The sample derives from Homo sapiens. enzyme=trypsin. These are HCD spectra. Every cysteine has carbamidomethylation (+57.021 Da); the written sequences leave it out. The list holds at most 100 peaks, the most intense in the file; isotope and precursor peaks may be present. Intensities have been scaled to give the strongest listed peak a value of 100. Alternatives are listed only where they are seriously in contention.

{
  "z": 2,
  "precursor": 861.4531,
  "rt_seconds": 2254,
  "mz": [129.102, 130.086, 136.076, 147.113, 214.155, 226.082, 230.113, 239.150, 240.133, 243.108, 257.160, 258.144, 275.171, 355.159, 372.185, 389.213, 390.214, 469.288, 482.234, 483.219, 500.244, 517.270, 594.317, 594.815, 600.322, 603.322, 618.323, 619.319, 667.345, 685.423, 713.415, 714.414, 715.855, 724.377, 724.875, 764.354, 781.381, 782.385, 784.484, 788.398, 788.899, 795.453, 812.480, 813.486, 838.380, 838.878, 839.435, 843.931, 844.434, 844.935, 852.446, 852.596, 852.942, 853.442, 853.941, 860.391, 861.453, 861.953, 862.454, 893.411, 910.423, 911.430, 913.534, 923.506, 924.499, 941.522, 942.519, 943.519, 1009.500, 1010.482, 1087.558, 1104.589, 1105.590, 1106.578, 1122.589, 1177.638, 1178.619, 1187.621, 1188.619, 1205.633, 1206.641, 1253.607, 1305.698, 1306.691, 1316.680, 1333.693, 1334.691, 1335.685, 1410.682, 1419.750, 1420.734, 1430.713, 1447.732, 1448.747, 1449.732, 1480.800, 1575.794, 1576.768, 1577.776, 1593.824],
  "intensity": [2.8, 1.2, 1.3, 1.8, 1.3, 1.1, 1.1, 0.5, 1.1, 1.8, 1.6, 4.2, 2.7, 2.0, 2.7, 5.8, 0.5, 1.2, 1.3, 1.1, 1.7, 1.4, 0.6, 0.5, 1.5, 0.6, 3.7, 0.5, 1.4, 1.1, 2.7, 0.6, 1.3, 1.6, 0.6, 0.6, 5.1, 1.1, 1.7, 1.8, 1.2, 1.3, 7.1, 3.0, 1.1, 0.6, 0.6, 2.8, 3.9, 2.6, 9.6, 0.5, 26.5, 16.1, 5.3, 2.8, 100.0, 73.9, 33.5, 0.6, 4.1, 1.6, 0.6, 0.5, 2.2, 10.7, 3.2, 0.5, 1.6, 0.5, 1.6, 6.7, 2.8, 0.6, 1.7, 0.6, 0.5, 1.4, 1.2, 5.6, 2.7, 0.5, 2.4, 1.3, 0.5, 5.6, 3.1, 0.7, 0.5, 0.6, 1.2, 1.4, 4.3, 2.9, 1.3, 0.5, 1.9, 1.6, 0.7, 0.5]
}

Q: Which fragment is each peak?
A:
mz,ion
129.10,y1-H2O
130.09,y1-NH3
136.08,imm. Y
147.11,y1
214.16,a2
230.11,internal-TQ
243.11,internal-QN
257.16,y2-H2O
258.14,y2-NH3
275.17,y2
372.19,y3-NH3
389.21,y3
390.21,y3 iso1
469.29,b4
500.24,y4-NH3
517.27,y4
594.32,b10-H2O(2+)
594.82,b10-H2O(2+) iso1
600.32,b5
603.32,b10(2+)
618.32,y5
667.35,b11(2+)
713.42,b6
714.41,b6 iso1
715.86,b12-NH3(2+)
724.38,b12(2+)
724.88,b12(2+) iso1
764.35,y6-NH3
781.38,y6
782.39,y6 iso1
784.48,a7
788.40,b13(2+)
788.90,b13(2+) iso1
795.45,b7-NH3
812.48,b7
813.49,b7 iso1
852.45,p-H2O(2+)
852.94,p-NH3(2+)
853.44,p-NH3(2+) iso1
853.94,p-NH3(2+) iso2
861.45,p(2+)
861.95,p(2+) iso1
862.45,p(2+) iso2
893.41,y7-NH3
910.42,y7
911.43,y7 iso1
913.53,a8
923.51,b8-H2O
924.50,b8-NH3
941.52,b8
942.52,b8 iso1
943.52,b8 iso2
1009.50,y8
1087.56,b9-NH3
1104.59,b9
1105.59,b9 iso1
1122.59,y9
1177.64,a10
1187.62,b10-H2O
1188.62,b10-H2O iso1
1205.63,b10
1206.64,b10 iso1
1253.61,y10
1305.70,a11
1306.69,a11 iso1
1316.68,b11-NH3
1333.69,b11
1334.69,b11 iso1
1335.69,b11 iso2
1430.71,b12-NH3
1447.73,b12
1448.75,b12 iso1
1575.79,b13
1593.82,y13

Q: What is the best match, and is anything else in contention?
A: QLARMLVEYTQNQK (99%)

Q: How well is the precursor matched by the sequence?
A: From the calculated m/z, 861.4538, an error of -0.8 ppm follows.